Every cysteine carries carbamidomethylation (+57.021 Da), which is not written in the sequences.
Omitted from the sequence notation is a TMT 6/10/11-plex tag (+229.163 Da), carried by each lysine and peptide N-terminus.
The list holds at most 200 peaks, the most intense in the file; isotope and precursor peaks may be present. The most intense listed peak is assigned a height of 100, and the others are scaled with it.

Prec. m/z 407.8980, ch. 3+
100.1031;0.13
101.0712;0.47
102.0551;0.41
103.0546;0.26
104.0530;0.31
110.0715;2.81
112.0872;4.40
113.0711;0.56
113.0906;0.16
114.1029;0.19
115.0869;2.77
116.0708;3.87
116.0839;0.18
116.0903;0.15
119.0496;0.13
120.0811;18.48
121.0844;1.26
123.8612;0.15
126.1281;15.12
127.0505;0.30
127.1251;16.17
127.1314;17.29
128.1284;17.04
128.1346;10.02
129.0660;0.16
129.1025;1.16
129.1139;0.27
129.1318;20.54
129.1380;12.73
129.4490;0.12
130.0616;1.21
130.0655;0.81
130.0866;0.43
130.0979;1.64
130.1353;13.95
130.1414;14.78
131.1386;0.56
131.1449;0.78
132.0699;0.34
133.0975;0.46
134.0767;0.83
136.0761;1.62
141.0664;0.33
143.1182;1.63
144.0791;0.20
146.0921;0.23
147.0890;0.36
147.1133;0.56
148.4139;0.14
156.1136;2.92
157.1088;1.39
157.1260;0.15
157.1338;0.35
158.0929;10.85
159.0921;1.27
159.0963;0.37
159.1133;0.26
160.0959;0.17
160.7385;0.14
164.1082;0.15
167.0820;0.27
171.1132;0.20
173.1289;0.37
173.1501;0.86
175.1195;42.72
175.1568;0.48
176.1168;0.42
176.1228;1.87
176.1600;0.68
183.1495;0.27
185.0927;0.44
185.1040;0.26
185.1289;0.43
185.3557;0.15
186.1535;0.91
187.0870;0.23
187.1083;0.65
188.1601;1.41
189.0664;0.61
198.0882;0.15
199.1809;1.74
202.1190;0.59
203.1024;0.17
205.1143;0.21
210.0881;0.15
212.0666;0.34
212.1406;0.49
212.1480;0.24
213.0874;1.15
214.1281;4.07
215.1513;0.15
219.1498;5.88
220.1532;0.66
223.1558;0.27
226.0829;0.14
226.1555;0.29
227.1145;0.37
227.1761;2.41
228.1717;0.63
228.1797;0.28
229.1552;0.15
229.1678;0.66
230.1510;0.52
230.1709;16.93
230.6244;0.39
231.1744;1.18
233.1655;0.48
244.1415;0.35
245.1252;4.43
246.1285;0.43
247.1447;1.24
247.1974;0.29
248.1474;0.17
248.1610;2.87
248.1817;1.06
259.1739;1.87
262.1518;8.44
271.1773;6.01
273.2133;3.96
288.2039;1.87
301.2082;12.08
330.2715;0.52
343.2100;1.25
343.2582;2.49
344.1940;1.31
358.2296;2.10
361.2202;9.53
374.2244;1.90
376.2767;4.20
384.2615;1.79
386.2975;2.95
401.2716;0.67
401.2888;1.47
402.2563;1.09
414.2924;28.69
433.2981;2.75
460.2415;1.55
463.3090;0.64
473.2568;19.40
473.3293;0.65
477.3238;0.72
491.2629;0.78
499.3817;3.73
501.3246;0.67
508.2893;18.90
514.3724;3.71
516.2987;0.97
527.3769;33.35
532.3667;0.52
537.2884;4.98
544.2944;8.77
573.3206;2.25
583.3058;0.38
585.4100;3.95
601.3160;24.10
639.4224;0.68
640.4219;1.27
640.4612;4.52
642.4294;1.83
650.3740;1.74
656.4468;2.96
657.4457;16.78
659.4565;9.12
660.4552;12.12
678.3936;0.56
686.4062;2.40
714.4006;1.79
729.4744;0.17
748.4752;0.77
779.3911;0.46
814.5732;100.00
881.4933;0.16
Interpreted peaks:
112.0872 → Imm-R-17
113.0906 → Imm-R-17 iso1
120.0811 → Imm-F
121.0844 → Imm-F iso1
126.1281 → reporter
127.1251 → reporter
127.1314 → reporter
128.1284 → reporter
128.1346 → reporter
129.1139 → Imm-R
129.1318 → reporter
129.1380 → reporter
130.1353 → reporter
130.1414 → reporter
131.1386 → reporter
131.1449 → reporter
157.1088 → y1-18
158.0929 → y1-17
159.0963 → y1-17 iso1
175.1195 → y1
176.1228 → y1 iso1
230.1709 → tag ion
231.1744 → tag ion iso1
244.1415 → y2-18
245.1252 → y2-17
246.1285 → y2-17 iso1
262.1518 → y2
273.2133 → a1
301.2082 → b1
343.2100 → y3-18
344.1940 → y3-17
358.2296 → b2
361.2202 → y3
473.2568 → b3
491.2629 → y4-17
508.2893 → y4
516.2987 → a4
544.2944 → b4
573.3206 → a5
583.3058 → b5-18
601.3160 → b5
678.3936 → y6
686.4062 → a6
714.4006 → b6
ID: AGDAGIFVSR
Reliability: high
Modifications: only the fixed ones | Chemical formula: C51[13C]4H89N14[15N]O16 | Calculated monoisotopic mass: 1220.6716 Da | Precursor error: +0.4 ppm | Share of listed intensity explained: 52% | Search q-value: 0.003 | From protein: Protein scribble homolog (SCRIB, Q14160) | Residues the ladder does not order: none

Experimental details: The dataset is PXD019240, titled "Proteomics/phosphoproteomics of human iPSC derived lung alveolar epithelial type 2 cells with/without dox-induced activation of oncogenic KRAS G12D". The sample was sourced from Homo sapiens. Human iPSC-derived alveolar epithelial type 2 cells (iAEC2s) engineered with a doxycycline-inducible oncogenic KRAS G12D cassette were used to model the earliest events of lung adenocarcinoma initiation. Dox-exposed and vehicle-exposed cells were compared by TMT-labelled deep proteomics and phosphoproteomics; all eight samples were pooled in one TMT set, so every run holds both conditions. Conditions of this sample: strain: iPSC line with NKX2-1 GFP and SFTPC tdTomato reporters; material: iPSC-derived alveolar epithelial type 2 cells; genotype: doxycycline-inducible KRAS G12D in AAVS1; extract: whole proteome; tmt mix: doxycycline vs vehicle. The protease used was trypsin. Recorded on Q Exactive HF-X. Multiply charged fragments may be listed at their singly charged m/z, since the data were charge-deconvoluted.